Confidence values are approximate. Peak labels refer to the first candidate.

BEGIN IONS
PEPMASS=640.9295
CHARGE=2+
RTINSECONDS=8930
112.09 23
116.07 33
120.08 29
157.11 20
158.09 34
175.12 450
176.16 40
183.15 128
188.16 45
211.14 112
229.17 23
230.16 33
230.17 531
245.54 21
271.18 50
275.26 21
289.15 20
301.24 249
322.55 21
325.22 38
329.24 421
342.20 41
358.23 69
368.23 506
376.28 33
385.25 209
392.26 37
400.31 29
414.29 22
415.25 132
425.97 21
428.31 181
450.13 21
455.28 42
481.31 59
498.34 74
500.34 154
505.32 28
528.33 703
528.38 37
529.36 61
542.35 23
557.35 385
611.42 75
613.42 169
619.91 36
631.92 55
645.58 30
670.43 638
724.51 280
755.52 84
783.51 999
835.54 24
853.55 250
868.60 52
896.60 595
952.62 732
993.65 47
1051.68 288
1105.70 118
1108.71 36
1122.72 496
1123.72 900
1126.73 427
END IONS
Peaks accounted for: 783.51 = b5, 952.62 = y8, 670.43 = b4, 896.60 = b6, 230.17 = tag ion, 368.23 = y3-NH3, 175.12 = y1, 329.24 = b1, 557.35 = b3, 724.51 = y6, 853.55 = y7, 301.24 = a1, 385.25 = y3, 428.31 = b2, 183.15 = internal LP-CO, 211.14 = internal LP, 755.52 = a5, 611.42 = y5, 498.34 = y4, 529.36 = a3, 481.31 = y4-NH3, 631.92 = p-H2O++, 868.60 = a6, 271.18 = y2-NH3, 993.65 = b7, 455.28 = internal VELL, 342.20 = internal VEL, 158.09 = y1-NH3, 400.31 = a2, 835.54 = y7-H2O, 112.09 = immonium R-NH3, 157.11 = y1-H2O
Rank 1: [TMT6plex]-VVELLLPIR
Confidence in the match: 99%
Error: +1.1 ppm | Bonds covered: 8 of 8 | Species: Felis catus | Residues whose order the peaks leave open: none

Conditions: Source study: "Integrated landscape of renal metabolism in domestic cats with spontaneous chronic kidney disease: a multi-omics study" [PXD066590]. The sample originates from Felis catus. Recorded for this sample: material: kidney cortex. The protein sample was treated with trypsin for digestion. What were the spectra measured on? Orbitrap Fusion Lumos.